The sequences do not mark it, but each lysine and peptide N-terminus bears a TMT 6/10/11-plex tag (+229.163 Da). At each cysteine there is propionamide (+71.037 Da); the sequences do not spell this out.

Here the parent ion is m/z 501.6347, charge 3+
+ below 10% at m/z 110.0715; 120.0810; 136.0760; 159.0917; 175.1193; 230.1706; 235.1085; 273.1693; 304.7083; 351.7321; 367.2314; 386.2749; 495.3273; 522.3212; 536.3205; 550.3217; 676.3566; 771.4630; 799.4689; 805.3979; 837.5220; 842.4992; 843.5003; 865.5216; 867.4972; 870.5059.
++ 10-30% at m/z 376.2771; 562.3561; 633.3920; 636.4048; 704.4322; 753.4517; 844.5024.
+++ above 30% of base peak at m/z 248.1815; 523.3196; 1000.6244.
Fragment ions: 376.2771 is y1; 562.3561 is y2; 633.3920 is y3; 704.4322 is y4; 867.4972 is y5; 523.3196 is b3; 636.4048 is b4; 799.4689 is b5; 870.5059 is b6; 273.1693 is y2-NH3++; 495.3273 is a3; 235.1085 is internal YA; 110.0715 is imm. H; 136.0760 is imm. Y; 159.0917 is imm. W; 230.1706 is cleaved tag
Assignment: VGHLYAAWK
Est. probability: 99%
Share of listed intensity explained: 43% | Bonds covered: 6 of 8 | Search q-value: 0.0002 | Taxon: Mus musculus | Measured neutral mass: 1501.882 Da | Order taken from the database: V1-H3

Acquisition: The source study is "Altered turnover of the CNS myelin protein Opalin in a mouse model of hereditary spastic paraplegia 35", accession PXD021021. Sample origin: Mus musculus. Recorded for this sample: material: brain myelin; mixed conditions: wild type and FA2H knockout at 6, 13 and 17 months. Digest: trypsin. The measurements were made on LTQ Orbitrap Velos. Charge deconvolution was applied to those fragments whose charge was readable.